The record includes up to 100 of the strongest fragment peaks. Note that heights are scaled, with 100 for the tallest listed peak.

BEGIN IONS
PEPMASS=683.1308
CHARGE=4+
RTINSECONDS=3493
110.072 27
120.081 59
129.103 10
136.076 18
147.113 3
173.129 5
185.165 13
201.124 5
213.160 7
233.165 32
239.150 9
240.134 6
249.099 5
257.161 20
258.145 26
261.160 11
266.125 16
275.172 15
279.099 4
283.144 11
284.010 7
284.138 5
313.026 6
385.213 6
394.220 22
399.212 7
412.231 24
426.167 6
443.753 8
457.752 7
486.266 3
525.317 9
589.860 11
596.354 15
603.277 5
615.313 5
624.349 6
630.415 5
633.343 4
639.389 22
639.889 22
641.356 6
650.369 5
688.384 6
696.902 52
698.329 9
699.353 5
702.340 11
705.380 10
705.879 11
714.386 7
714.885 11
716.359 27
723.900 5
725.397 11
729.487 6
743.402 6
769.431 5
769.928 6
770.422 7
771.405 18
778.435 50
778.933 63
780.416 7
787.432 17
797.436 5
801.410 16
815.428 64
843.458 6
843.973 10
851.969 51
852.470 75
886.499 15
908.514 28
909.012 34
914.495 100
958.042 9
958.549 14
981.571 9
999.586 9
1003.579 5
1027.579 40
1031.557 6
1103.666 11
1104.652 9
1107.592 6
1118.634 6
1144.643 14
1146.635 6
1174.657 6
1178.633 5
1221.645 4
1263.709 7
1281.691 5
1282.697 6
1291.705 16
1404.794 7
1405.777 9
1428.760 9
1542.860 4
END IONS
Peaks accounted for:
147.113: y(1) +K
275.172: y(2) +Q
412.231: y(3) +H
525.317: y(4) +L
596.354: y(5) +A
725.397: y(6) +E
589.860: y(10)^2
639.389: y(11)^2 +V
696.902: y(12)^2 +D
778.435: y(13)^2 +Y
851.969: y(14)^2 +F
908.514: y(15)^2 +I
958.042: y(16)^2 +V
201.124: b(2) +LS
486.266: b(4) +ER
615.313: b(5) +E
716.359: b(6) +T
815.428: b(7) +V
914.495: b(8) +V
457.752: b(8)^2
1027.579: b(9) +I
1174.657: b(10) +F
129.103: y(1)-H2O
257.161: y(2)-H2O
258.145: y(2)-NH3
394.220: y(3)-H2O
688.384: y(12)-NH3^2
769.431: y(13)-H2O^2
769.928: y(13)-NH3^2
843.458: y(14)-NH3^2
399.212: b(7)-H2O^2
173.129: a(2)
787.432: a(7)
886.499: a(8)
999.586: a(9)
185.165: int. VI-CO
213.160: int. VI
233.165: int. IF-CO
261.160: int. IF
266.125: int. HQ
279.099: int. YD
426.167: int. FYD
110.072: immonium H
120.081: immonium F
136.076: immonium Y
639.889: y(11)^2 13C
778.933: y(13)^2 13C
852.470: y(14)^2 13C
909.012: y(15)^2 13C
958.549: y(16)^2 13C
Candidate peptides:
  LSERETVVIFYDVVRVVEALHQK | 0.99
Modified residues: none
Theoretical neutral mass: 2728.4912 Da
Mass error: +1.1 ppm
Explained intensity: 74%
Source protein: Serine/threonine-protein kinase 40 (STK40, Q8N2I9)
Position in protein: 169-191
Organism: Homo sapiens
Neutral mass: 2728.494 Da
Residues whose order the peaks leave open: L1-S2, E3-R4, V14-V17

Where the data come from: The origin of the sample is Homo sapiens. The proteins were cleaved with trypsin. The method of fragmentation was HCD.